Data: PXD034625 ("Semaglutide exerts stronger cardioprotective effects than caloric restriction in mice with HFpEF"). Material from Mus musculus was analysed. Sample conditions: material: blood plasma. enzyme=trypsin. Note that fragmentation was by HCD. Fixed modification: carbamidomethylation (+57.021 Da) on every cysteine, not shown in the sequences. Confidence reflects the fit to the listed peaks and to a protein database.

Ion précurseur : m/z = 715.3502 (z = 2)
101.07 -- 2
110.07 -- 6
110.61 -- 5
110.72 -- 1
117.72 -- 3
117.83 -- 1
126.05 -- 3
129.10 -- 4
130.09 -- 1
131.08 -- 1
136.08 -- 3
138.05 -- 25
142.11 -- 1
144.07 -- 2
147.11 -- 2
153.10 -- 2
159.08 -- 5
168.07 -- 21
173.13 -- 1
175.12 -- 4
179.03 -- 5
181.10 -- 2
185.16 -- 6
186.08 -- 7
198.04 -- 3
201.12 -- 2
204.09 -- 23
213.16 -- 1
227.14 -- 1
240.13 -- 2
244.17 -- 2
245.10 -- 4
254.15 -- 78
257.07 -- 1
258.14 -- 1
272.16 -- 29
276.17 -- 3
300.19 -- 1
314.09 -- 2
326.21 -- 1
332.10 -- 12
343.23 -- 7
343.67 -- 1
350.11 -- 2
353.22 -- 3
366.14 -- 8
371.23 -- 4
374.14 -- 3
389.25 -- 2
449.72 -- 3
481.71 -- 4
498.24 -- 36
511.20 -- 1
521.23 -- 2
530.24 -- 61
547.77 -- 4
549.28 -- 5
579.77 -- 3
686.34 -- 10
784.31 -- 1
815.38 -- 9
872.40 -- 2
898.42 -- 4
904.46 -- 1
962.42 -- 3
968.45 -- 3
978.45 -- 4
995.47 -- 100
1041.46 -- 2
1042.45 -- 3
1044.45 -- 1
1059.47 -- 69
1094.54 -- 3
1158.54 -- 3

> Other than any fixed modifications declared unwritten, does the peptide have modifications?
Yes. On the peptide: oxidation on M6.

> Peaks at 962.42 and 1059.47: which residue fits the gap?
With a residue mass of 97.05, proline (P) matches the gap of 97.05.

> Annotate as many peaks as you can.
| m/z | ion |
|---|---|
| 110.07 | imm(H) |
| 131.08 | a2 |
| 159.08 | b2 |
| 173.13 | SL-CO internal |
| 175.12 | y1 |
| 185.16 | LV-CO internal |
| 201.12 | SL internal |
| 213.16 | LV internal |
| 244.17 | a3 |
| 245.10 | PM[Oxidation] internal |
| 254.15 | b3-H2O |
| 272.16 | b3 |
| 276.17 | y2 |
| 300.19 | SLV internal |
| 343.23 | a4 |
| 353.22 | b4-H2O |
| 371.23 | b4 |
| 374.14 | PM[Oxidation]E internal |
| 389.25 | y3 |
| 449.72 | y7-CH4SO²⁺ |
| 481.71 | y7²⁺ |
| 498.24 | y8-CH4SO²⁺ |
| 511.20 | PM[Oxidation]EH internal |
| 521.23 | b9²⁺ |
| 530.24 | y8²⁺ |
| 547.77 | y9-CH4SO²⁺ |
| 549.28 | y4 |
| 579.77 | y9²⁺ |
| 686.34 | y5 |
| 784.31 | PM[Oxidation]EHCI internal |
| 815.38 | y6 |
| 898.42 | y7-CH4SO |
| 962.42 | y7 |
| 995.47 | y8-CH4SO |
| 1041.46 | b9 |
| 1042.45 | y8-NH3 |
| 1059.47 | y8 |
| 1094.54 | y9-CH4SO |
| 1158.54 | y9 |

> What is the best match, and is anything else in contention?
ASLVPM[Oxidation]EHCITR
Probability: 0.99
Next best: n/a

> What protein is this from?
SPARC-like protein 1 (Sparcl1, P70663), residues 604 to 615.

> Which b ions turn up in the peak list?
b2, b3, b4 and b9.

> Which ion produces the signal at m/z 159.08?
The peak at m/z 159.08 is assigned to b2, which represents the first 2 residues (AS), charge 1+.

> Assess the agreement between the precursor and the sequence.
Using the theoretical m/z of 715.3500, one obtains an error of +0.3 ppm.